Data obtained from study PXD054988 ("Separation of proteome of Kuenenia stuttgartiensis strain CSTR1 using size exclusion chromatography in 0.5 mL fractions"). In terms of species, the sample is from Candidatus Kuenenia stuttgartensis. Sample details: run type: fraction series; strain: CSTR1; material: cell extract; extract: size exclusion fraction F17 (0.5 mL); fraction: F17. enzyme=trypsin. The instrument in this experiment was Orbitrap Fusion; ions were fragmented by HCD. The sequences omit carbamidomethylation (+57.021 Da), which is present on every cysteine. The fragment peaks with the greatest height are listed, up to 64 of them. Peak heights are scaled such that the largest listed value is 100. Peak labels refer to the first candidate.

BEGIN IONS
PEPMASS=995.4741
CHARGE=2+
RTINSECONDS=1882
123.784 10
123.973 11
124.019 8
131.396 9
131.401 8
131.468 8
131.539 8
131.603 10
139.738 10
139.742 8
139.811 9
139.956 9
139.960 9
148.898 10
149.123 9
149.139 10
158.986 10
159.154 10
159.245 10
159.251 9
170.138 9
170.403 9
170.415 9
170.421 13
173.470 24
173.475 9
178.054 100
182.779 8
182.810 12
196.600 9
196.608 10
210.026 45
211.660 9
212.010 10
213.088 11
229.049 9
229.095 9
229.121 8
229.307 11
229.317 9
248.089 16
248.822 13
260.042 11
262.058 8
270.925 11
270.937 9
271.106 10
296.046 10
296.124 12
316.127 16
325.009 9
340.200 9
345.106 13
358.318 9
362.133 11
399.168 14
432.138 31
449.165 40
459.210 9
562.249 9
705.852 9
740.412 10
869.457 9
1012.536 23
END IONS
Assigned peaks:
* 213.088 = b2-H2O
* 229.095 = int GGN
* 248.089 = y2
* 316.127 = int SGGN
* 340.200 = int PNK
* 345.106 = y4-NH3
* 362.133 = y4
* 432.138 = y5-NH3
* 449.165 = y5
* 459.210 = b4
* 562.249 = y6
* 705.852 = b12-H2O^2
* 740.412 = int PNKTIW
* 1012.536 = b9
Leading candidate: ETLDPNKTIWETISGGND (90%)
PTMs: none
Molecular formula: C85H132N22O33
Calculated monoisotopic mass: 1988.9327 Da
Mass error: +0.5 ppm
Cleavages seen: 6 of 17
Protein match: Energy-dependent translational throttle protein EttA (oleB, Q1Q5R4)
Location: 401-418
Taxon: Kuenenia stuttgartiensis
Termini: one end was not made by the enzyme